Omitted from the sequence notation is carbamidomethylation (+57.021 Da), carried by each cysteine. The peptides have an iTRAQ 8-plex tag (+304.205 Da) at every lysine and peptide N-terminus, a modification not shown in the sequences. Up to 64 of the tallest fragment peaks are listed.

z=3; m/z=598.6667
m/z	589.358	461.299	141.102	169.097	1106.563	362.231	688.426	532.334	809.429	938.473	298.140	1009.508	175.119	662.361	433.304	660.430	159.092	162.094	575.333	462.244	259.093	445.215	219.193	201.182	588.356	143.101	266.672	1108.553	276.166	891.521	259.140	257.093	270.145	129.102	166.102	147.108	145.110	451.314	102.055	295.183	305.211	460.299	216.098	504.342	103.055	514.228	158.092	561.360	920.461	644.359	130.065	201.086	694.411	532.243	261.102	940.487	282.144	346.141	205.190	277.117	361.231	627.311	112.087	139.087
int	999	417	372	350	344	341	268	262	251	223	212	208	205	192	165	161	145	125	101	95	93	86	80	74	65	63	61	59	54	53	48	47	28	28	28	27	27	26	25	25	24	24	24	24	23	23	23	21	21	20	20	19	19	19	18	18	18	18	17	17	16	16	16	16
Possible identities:
#1 GVAGVPAEFSIWTR (0.99)
Modifications: only the fixed ones
Theoretical neutral mass: 1792.9779 Da
Bonds covered: 13 of 13
Assignments:
b4	589.358
b2	461.299
internal PA-CO	141.102
internal PA	169.097
y9	1106.563
b1	362.231
b5	688.426
b3	532.334
y6	809.429
y7	938.473
internal PAE	298.140
y8	1009.508
y1	175.119
y5	662.361
a2	433.304
a5	660.430
imm(W)	159.092
y4	575.333
y3	462.244
y3-NH3	445.215
y2	276.166
y2-NH3	259.140
imm(E)	102.055
cleaved tag	305.211
a3	504.342
y1-NH3	158.092
y7-H2O	920.461
y5-H2O	644.359
internal AE	201.086
internal PAEFS	532.243
internal EF	277.117
imm(R-NH3)	112.087

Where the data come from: Cleavage enzyme: trypsin. Mass spectrometer used: Q Exactive.